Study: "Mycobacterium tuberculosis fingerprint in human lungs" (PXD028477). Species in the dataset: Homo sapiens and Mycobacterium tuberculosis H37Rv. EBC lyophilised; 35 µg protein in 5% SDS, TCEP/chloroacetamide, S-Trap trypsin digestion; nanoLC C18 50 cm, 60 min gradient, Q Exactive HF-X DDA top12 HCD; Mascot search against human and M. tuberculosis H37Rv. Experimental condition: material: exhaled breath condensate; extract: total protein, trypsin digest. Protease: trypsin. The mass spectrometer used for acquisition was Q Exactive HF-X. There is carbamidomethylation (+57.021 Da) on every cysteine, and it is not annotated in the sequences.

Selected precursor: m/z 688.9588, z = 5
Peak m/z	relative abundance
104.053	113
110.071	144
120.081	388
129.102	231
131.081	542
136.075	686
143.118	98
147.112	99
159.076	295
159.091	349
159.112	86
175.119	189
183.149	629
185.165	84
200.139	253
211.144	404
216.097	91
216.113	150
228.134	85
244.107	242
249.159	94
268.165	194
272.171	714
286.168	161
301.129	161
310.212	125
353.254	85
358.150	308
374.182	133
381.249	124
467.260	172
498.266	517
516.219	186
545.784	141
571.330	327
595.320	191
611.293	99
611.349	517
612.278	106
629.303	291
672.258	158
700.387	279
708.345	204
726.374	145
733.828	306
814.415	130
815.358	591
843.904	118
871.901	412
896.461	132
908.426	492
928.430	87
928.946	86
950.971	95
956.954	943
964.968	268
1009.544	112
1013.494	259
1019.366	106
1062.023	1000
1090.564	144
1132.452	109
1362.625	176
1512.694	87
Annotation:
175.12  y1
571.33  y5
286.17  y5^2
814.42  y7
1090.56  y9
545.78  y9^2
595.32  y10^2
700.39  y12^2
467.26  y12^3
1362.63  b11
843.90  b14^2
908.43  b15^2
964.97  b16^2
310.21  int PLV
104.05  immonium M
110.07  immonium H
120.08  immonium F
136.08  immonium Y
Interpretation: FRVVSMDENFHPLNELIPLVYIQDPKGNR
Certainty: 90%
Mods: none | Formula: C156H242N42O44S | Theoretical neutral mass: 3439.7711 Da | Precursor error: -3.9 ppm | Cleavages seen: 10 of 28 | Protein: Alpha-2-macroglobulin (A2M, P01023) | Position in protein: 146-174 | Protein's organism: Homo sapiens